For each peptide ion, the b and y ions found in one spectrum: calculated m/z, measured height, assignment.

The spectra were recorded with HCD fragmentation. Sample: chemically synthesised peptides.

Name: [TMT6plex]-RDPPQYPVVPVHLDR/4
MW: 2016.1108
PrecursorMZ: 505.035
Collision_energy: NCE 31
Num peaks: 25
175.1190 11 y1+
251.1528 18 b2++
270.6481 25 y4++
290.1459 4 y2+
320.1823 2 y5++
368.7086 29 y6++
403.2299 17 y3+
412.2348 18 b5++
418.2429 3 y7++
493.7665 57 b6++
501.2982 17 b2+
506.2805 4 y13+++
540.2889 38 y4+
542.2928 19 b7++
591.8271 100 b8++
615.0070 2 b14+++
639.3573 11 y5+
641.3613 75 b9++
689.8876 5 b10++
736.4100 51 y6+
739.4219 14 b11++
758.9172 8 y13++
835.4785 4 y7+
986.5257 2 b6+
1031.5996 2 y9+

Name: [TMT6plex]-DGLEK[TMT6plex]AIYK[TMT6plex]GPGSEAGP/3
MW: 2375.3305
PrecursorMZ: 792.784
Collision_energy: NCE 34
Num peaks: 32
116.0706 81 y1+
173.0921 97 y2+
244.1292 11 y3+
345.1971 100 b1+
402.2186 19 b2+
501.3052 51 b5++
515.3027 27 b3+
536.8238 100 b6++
593.3658 97 b7++
614.2780 30 y7+
644.3453 41 b4+
671.2995 41 y8+
674.8975 38 b8++
853.5264 49 b9++
867.0035 19 y13++
882.0372 30 b10++
931.5248 11 y14++
959.0743 11 b12++
988.0668 16 y15++
1001.6031 11 b5+
1002.5903 14 b13++
1016.5776 30 y16++
1028.5574 22 y9+
1067.1116 22 b14++
1072.6403 16 b6+
1102.6301 27 b15++
1131.1409 11 b16++
1185.7244 14 b7+
1191.6207 27 y10+
1304.7048 8 y11+
1348.7877 5 b8+
1375.7419 8 y12+

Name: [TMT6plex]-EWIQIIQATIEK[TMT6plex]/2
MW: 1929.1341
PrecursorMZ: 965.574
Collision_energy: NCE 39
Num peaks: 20
359.2128 77 b1+
376.2757 50 y1+
505.3183 37 y2+
545.2921 78 b2+
618.4024 18 y3+
658.3762 58 b3+
719.4501 26 y4+
786.4348 100 b4+
790.4872 29 y5+
899.5188 55 b5+
918.5458 31 y6+
1012.6029 25 b6+
1031.6299 33 y7+
1140.6615 17 b7+
1144.7139 14 y8+
1211.6986 7 b8+
1272.7725 18 y9+
1312.7462 6 b9+
1385.8566 7 y10+
1571.9358 3 y11+

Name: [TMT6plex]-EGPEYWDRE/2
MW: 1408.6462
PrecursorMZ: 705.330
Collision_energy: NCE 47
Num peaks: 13
148.0604 7 y1+
304.1616 66 y2+
359.2128 57 b1+
416.2343 50 b2+
419.1885 21 y3+
513.2870 10 b3+
605.2678 13 y4+
642.3297 100 b4+
768.3311 16 y5+
805.3929 20 b5+
994.4265 5 y7+
1051.4480 19 y8+
1106.4993 12 b7+